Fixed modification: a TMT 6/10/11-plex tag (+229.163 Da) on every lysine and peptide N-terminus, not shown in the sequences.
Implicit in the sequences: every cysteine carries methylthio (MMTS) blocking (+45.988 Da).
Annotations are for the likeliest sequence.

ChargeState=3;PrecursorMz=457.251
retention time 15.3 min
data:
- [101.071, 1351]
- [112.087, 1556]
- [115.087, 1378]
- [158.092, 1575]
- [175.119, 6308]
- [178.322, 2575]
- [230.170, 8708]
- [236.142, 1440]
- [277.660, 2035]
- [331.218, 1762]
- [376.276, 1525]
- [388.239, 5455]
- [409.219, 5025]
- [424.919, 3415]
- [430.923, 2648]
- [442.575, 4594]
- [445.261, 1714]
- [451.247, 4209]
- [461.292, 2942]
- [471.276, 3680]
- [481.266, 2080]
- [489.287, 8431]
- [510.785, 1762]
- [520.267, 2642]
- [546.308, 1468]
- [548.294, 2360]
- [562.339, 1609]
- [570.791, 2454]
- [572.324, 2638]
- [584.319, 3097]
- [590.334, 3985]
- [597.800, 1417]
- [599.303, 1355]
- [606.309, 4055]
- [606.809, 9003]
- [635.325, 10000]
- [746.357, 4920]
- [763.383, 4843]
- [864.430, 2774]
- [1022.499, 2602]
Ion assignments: y(5)-NH3 = 635.33; intact tag = 230.17; b(3) = 489.29; y(1) = 175.12; b(2) = 388.24; y(3) = 409.22; y(6)-NH3 = 763.38; p-H2O+++ = 451.25; b(4) = 590.33; b(3)-H2O = 471.28; a(3) = 461.29; y(7)-NH3 = 864.43; y(9)++ = 520.27; b(4)-H2O = 572.32; y(9)-NH3 = 1022.50; y(4)-NH3 = 548.29; b(7)++ = 481.27; b(1) = 331.22; a(4) = 562.34; y(1)-NH3 = 158.09; Imm-R-NH3 = 112.09; Imm-Q = 101.07
Peptide matches:
- TGTTQSRSFR (secure, 99%)
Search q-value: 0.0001
Protein match: PDZ and LIM domain protein 5 (Pdlim5, Q8CI51)
Organism: Mus musculus
Observed mass: 1368.731 Da
Order taken from the database: Q5-R7, S8-F9

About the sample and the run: The sample material stems from Mus musculus. Recorded for this sample: strain: C57BL/6J; material: quadriceps muscle; extract: TiO2 phosphopeptide enrichment (acetyl-lysine flow-through); sex: male; mixed groups: young, aged, aged + Corylin, pooled reference. The protease here was trypsin. The instrument used was Orbitrap Fusion Lumos.